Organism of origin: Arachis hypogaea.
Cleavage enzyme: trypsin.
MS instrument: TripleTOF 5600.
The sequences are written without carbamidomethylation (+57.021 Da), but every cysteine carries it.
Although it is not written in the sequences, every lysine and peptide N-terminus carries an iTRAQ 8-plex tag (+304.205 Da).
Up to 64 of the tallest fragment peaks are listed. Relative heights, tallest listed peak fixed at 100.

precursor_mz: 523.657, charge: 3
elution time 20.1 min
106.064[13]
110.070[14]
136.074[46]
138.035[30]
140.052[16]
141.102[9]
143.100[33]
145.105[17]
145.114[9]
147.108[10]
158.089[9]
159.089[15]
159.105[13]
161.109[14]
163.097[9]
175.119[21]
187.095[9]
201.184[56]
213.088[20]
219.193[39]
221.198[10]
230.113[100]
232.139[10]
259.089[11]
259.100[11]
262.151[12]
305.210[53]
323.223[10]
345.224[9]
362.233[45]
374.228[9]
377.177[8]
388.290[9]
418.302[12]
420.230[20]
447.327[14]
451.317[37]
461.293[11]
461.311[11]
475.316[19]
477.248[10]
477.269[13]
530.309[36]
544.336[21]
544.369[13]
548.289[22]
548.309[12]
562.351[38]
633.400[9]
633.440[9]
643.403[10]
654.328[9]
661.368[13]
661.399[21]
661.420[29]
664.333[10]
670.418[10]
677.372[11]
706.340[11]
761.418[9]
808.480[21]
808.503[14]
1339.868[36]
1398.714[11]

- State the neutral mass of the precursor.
  1567.949 Da, where the mass equals 3 times (m/z − 1.00728).

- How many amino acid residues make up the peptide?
  Peptide length = 9 residues.

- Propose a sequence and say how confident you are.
  GISVFVKPN (confident)

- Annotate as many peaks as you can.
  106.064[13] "unknown"
110.070[14] "unknown"
136.074[46] "unknown"
138.035[30] "unknown"
140.052[16] "unknown"
141.102[9] "unknown"
143.100[33] "unknown"
145.105[17] "unknown"
145.114[9] "unknown"
147.108[10] "unknown"
158.089[9] "unknown"
159.089[15] "unknown"
159.105[13] "unknown"
161.109[14] "unknown"
163.097[9] "unknown"
175.119[21] "unknown"
187.095[9] "unknown"
201.184[56] "unknown"
213.088[20] "y2-NH3"
219.193[39] "unknown"
221.198[10] "unknown"
230.113[100] "y2"
232.139[10] "unknown"
259.089[11] "unknown"
259.100[11] "unknown"
262.151[12] "unknown"
305.210[53] "unknown"
323.223[10] "unknown"
345.224[9] "unknown"
362.233[45] "b1"
374.228[9] "unknown"
377.177[8] "unknown"
388.290[9] "unknown"
418.302[12] "unknown"
420.230[20] "unknown"
447.327[14] "a2"
451.317[37] "unknown"
461.293[11] "unknown"
461.311[11] "unknown"
475.316[19] "b2"
477.248[10] "unknown"
477.269[13] "unknown"
530.309[36] "unknown"
544.336[21] "b3-H2O"
544.369[13] "unknown"
548.289[22] "unknown"
548.309[12] "unknown"
562.351[38] "b3"
633.400[9] "unknown"
633.440[9] "unknown"
643.403[10] "b4-H2O"
654.328[9] "unknown"
661.368[13] "unknown"
661.399[21] "unknown"
661.420[29] "b4"
664.333[10] "unknown"
670.418[10] "unknown"
677.372[11] "unknown"
706.340[11] "unknown"
761.418[9] "unknown"
808.480[21] "b5"
808.503[14] "unknown"
1339.868[36] "b7"
1398.714[11] "unknown"

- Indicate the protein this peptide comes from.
  Subtilisin-like protease SBT5.3 (Ahy_A04g021562, A0A445DKS8), residues 707 to 715; it is shared, with other genes numbering 1.

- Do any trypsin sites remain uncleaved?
  No, none.

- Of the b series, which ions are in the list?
  b1, b2, b3, b4, b5 and b7.